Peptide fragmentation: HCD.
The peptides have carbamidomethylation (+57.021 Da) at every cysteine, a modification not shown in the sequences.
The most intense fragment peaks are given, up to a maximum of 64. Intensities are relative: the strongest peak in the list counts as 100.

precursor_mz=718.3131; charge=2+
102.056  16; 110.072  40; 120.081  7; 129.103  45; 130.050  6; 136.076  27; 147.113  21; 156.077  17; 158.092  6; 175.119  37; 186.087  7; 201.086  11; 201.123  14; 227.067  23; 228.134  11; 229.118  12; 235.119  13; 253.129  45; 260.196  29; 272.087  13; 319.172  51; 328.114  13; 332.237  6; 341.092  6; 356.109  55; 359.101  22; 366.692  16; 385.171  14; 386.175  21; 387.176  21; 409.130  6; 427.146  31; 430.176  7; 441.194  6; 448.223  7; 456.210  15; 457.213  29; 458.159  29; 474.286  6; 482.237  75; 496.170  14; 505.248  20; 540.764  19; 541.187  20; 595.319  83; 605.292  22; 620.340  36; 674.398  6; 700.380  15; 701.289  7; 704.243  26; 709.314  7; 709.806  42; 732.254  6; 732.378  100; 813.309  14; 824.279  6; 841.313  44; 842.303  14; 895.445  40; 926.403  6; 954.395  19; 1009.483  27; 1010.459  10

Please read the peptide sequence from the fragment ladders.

Neutral precursor mass: 1434.612 Da, from m/z 718.3131 at charge 2+.

Reading the y ions from the C-terminus, with water plus a proton (19.018) as the start:
y1 175.119: +156.101 = R
y3 319.172: +144.053 = a gap that fits G + S (order open)
y4 482.237: +163.065 = Y
y5 595.319: +113.082 = L/I
y6 732.378: +137.059 = H
y7 895.445: +163.067 = Y
y8 1009.483: +114.038 = N
Going from the last y ion to the whole peptide (MH+): 426.14 = an unresolved gap

b ladder (N-terminus first), start = proton (1.007):
b(n) 227.067: +226.060 = an unresolved gap
b(n) 356.109: +129.042 = E
b(n) 427.146: +71.037 = A
b(n) 541.187: +114.041 = N
b(n) 704.243: +163.056 = Y
b(n) 841.313: +137.070 = H
b(n) 954.395: +113.082 = L/I

So far the sequence reads [226.060 Da]EANYHLY[144.053 Da]R, with masses in place of the unread parts. L stands for leucine or isoleucine, which have the same mass.

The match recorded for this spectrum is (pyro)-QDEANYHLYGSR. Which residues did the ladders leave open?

(pyro)-QD accounts for the 226.060 gap (calc. 226.059).
GS accounts for the 144.053 gap (calc. 144.053).
Whole peptide: calculated 1434.616 Da, measured 1434.612.

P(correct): 0.99
What each peak is: immonium E = 102.056; immonium H = 110.072; immonium Y = 136.076; y1-NH3 = 158.092; y1 = 175.119; int(AN) = 186.087; int(EA) = 201.086; b2 = 227.067; y3 = 319.172; a3 = 328.114; b3 = 356.109; y6++ = 366.692; b4-H2O = 409.130; b4 = 427.146; y7++ = 448.223; y4 = 482.237; y8++ = 505.248; y9++ = 540.764; b5 = 541.187; y5 = 595.319; y10++ = 605.292; b6 = 704.243; parent-H2O++ = 709.314; parent-NH3++ = 709.806; y6 = 732.378; b7-NH3 = 824.279; b7 = 841.313; y7 = 895.445; a8 = 926.403; b8 = 954.395; y8 = 1009.483